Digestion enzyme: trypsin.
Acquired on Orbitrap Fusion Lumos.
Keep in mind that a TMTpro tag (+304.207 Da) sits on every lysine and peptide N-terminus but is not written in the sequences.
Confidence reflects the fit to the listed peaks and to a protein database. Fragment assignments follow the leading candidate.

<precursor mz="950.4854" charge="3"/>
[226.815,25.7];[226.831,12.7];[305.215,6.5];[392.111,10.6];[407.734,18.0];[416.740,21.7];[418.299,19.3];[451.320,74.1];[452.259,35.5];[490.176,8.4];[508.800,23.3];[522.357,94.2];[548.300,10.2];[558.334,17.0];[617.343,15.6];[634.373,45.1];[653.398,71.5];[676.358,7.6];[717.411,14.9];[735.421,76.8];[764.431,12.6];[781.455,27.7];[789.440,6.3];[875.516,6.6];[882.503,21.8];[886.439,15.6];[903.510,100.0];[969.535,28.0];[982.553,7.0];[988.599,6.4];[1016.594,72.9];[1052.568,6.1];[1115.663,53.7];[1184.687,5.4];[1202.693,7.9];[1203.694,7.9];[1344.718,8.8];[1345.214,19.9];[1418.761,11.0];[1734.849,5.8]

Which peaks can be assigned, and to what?
b6 903.510; y2 522.357; b4 735.421; y1 451.320; b7 1016.594; y3 653.398; b8 1115.663; b3 634.373; y6 969.535; y4 781.455; y5 882.503; b1 418.299; b4-H2O 717.411; y4-NH3 764.431; b11 1418.761; internal DEM[Oxidation] 392.111; b9 M+1 1203.694; b9 1202.693; a6 875.516; cleaved tag 305.215; a7 988.599; y7-CH4SO 1052.568; b9-H2O 1184.687

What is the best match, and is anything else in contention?
1. LTDTPAIVSTDADEM[Oxidation]STQMAK: 99%